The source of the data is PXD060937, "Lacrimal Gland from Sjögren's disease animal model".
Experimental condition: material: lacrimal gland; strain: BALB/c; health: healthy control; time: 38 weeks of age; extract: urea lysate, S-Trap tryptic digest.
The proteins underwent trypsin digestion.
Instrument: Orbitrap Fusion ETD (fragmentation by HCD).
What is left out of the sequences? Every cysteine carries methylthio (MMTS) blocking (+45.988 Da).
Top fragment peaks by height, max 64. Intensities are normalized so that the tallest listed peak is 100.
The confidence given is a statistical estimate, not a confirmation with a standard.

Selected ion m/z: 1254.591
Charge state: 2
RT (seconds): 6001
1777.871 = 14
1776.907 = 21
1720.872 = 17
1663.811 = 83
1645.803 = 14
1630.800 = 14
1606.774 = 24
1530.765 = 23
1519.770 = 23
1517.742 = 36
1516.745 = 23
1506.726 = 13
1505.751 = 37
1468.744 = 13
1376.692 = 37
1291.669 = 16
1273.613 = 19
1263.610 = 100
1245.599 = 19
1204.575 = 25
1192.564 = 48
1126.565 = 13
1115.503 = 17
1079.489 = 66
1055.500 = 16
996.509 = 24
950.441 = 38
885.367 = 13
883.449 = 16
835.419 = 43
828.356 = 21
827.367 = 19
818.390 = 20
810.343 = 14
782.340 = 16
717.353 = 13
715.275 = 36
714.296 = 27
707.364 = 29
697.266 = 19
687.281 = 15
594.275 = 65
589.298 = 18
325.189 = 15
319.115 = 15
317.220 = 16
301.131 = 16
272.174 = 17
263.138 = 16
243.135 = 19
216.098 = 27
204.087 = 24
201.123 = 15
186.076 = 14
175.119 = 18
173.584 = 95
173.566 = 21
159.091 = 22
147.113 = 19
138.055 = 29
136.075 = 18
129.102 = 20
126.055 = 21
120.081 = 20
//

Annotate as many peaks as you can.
[(147.113, "y1 +K"), (317.220, "y3 +GL"), (594.275, "y5 +CQ"), (707.364, "y6 +I"), (835.419, "y7 +Q"), (950.441, "y8 +D"), (1079.489, "y9 +E"), (1192.564, "y10 +I"), (1263.610, "y11 +A"), (1376.692, "y12 +I"), (1505.751, "y13 +E"), (1606.774, "y14 +T"), (1663.811, "y15 +G"), (1776.907, "y16 +L"), (996.509, "y18^2 +NT"), (301.131, "b2 +WN"), (1245.599, "b11"), (129.102, "y1-H2O"), (818.390, "y7-NH3"), (1645.803, "y15-H2O"), (714.296, "b6-H2O"), (715.275, "b6-NH3"), (827.367, "b7-H2O"), (828.356, "b7-NH3"), (885.367, "b8-NH3"), (216.098, "internal NT"), (243.135, "internal EI"), (159.091, "immonium W")]

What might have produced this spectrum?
{"WNTDNTLGTEIAIEDQICQGLK": "99%"}